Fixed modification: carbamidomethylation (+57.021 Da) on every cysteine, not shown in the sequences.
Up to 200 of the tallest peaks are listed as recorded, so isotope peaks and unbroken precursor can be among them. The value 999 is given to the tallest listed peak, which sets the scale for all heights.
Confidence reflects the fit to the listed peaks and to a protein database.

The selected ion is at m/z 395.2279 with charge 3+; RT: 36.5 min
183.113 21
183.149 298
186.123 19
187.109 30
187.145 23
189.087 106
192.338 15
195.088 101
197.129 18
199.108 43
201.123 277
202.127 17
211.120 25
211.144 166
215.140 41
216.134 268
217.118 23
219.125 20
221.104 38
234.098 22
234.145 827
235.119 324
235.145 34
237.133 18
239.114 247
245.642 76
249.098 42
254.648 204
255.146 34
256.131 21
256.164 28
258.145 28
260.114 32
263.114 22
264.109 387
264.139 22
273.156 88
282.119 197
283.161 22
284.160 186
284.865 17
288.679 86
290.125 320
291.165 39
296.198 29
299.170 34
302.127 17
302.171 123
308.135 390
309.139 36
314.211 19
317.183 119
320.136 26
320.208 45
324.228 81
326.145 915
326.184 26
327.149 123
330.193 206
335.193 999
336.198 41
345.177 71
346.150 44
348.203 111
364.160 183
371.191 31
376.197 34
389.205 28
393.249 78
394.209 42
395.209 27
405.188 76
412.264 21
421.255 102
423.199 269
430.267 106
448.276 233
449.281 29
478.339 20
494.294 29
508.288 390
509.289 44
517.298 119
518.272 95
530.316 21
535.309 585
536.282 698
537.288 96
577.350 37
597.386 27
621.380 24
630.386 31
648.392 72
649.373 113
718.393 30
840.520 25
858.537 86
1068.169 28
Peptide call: STHPLLSLTSK
Certainty: 99%
Modifications: none; Elemental formula: C52H90N14O17; Calculated monoisotopic mass: 1182.6608 Da; Mass error: +0.9 ppm; Matched intensity: 75%; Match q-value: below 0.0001; Protein match: Paraflagellar rod component (LMXM_36_5870, E9AU22); Residues: 372-382; Organism: Leishmania mexicana; Measured neutral mass: 1182.662 Da; Stretches of unproven order: S1-T2, S10-K11
Identified fragments: y3 335.19; b3 326.15; y2 234.15; b5 536.28; y5 535.31; a5 508.29; b3-H2O 308.14; internal HP 235.12; internal PL-CO 183.15; internal LS 201.12; b4 423.20; y2-H2O 216.13; internal TH 239.11; y4 448.28; internal SLT-H2O 284.16; internal PL 211.14; internal SLT 302.17; b3 M+1 327.15; y5-H2O 517.30; y3-H2O 317.18; b6 649.37; internal HPL 348.20; y4-H2O 430.27; b2 189.09; y8-NH3++ 421.26; b5 M+1 537.29; b5-H2O 518.27; y8 858.54; internal PLL 324.23; b4-H2O 405.19; y6 648.39; a5 M+1 509.29; y3 M+1 336.20; internal LT 215.14; internal TH-H2O 221.10; b3-H2O M+1 309.14; y2 M+1 235.15; y6-H2O 630.39; b7-H2O 718.39; y4 M+1 449.28; internal SLTS 389.21; y8-H2O 840.52; internal TH-CO 211.12; internal LT-CO 187.15; y2-NH3 217.12; internal LS-H2O 183.11; internal LT-H2O 197.13; internal LS M+1 202.13

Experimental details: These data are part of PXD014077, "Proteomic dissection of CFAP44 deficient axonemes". Sample species: Leishmania mexicana MHOM/GT/2001/U1103. enzyme=trypsin. Precursors were fragmented using HCD; instrument: Q Exactive.